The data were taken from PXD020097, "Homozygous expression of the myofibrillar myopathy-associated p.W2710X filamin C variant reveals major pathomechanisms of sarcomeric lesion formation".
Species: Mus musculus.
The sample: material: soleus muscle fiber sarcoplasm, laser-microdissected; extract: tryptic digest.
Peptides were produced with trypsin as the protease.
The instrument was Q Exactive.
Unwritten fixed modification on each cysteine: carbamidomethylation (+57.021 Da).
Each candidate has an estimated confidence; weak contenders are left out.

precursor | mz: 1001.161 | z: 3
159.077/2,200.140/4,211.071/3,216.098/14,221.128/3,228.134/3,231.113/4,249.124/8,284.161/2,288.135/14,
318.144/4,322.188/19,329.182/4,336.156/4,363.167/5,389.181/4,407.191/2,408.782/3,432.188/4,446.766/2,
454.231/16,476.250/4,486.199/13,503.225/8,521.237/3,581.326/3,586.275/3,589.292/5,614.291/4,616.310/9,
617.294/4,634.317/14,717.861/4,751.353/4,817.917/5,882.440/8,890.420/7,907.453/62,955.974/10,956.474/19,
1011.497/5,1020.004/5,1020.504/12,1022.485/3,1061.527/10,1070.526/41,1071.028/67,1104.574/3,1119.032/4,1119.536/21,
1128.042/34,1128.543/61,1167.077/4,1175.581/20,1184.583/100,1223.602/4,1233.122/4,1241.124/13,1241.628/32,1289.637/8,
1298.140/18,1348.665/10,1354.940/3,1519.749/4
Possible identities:
1. ASFTNIIDTQFEVTGLLEDHRYEFR	secure, 99%
Modifications: none
Elemental formula: C135H201N35O43
Calculated mass: 3000.4618 Da
Intensity explained: 91%
Cleavages seen: 16 of 24
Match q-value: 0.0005
Protein: Titin (Ttn, A2ASS6)
Residues: 24277-24301
Observed mass: 3000.461 Da
Order taken from the database: A1-S2, V13-T14, G15-E18, H20-R21, Y22-E23, F24-R25
Peak annotations: {"b2": 159.077, "int. NI-CO": 200.140, "int. TN": 216.098, "int. FT-CO": 221.128, "int. NI": 228.134, "int. FT-H2O": 231.113, "int. FT": 249.124, "b3-H2O": 288.135, "int. SFT-H2O": 318.144, "y2": 322.188, "int. TNI": 329.182, "int. SFT": 336.156, "int. FTN": 363.167, "b4-H2O": 389.181, "b4": 407.191, "y6^2+": 454.231, "int. FTNI": 476.250, "b5-H2O": 503.225, "b5": 521.237, "int. HRYE": 586.275, "y4": 614.291, "b6-H2O": 616.310, "b6-NH3": 617.294, "b6": 634.317, "y11^2+": 717.861, "y13^2+": 817.917, "y14^2+": 882.440, "y6-NH3": 890.420, "y6": 907.453, "y15^2+": 955.974, "y15^2+ iso1": 956.474, "y16-NH3^2+": 1011.497, "y16^2+": 1020.004, "y7": 1022.485, "y17-H2O^2+": 1061.527, "y17^2+": 1070.526, "y17^2+ iso1": 1071.028, "y18-H2O^2+": 1119.032, "y18-NH3^2+": 1119.536, "y18^2+": 1128.042, "y18^2+ iso1": 1128.543, "y19-H2O^2+": 1175.581, "y19^2+": 1184.583, "y20^2+": 1241.124, "y20^2+ iso1": 1241.628, "y21-NH3^2+": 1289.637, "y21^2+": 1298.140, "y22^2+": 1348.665}